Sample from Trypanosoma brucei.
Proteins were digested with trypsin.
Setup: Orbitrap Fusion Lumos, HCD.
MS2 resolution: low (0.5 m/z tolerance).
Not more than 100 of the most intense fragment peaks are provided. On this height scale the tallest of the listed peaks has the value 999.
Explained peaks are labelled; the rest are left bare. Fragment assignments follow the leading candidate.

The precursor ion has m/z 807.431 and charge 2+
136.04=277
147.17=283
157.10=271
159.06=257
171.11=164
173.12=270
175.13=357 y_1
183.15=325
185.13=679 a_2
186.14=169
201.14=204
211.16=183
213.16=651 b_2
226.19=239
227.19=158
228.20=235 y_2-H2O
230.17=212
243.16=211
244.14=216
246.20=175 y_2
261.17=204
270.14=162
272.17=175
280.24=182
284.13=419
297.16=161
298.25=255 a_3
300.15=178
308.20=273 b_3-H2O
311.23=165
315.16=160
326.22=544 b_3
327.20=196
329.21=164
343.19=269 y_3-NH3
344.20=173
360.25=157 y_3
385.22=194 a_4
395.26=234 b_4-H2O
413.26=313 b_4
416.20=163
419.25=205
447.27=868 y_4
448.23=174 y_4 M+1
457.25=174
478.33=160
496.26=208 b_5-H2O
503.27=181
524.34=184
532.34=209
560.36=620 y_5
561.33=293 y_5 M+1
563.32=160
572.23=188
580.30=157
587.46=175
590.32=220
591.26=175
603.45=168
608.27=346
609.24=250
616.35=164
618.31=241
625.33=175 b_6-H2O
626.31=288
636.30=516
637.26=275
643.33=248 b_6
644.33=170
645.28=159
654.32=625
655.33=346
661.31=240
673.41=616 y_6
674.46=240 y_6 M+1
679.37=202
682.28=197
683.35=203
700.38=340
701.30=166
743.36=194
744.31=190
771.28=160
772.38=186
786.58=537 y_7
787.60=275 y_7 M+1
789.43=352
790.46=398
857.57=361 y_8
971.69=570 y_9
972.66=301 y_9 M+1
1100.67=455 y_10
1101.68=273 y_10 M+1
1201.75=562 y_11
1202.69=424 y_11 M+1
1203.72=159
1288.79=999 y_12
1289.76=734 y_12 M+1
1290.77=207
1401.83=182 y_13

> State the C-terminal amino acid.
R (arginine).

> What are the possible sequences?
DPLSTENAIILSNAR - 99%

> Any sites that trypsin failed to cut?
No missed sites.

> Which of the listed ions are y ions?
y1, y2, y3, y4, y5, y6, y7, y8, y9, y10, y11, y12 and y13.

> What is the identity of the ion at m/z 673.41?
m/z 673.41 is assigned as y_6, that is, the last 6 residues (ILSNAR), charge 1+.

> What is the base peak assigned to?
The signal at m/z 1288.79 corresponds to y_12, namely the last 12 residues (STENAIILSNAR), charge 1+.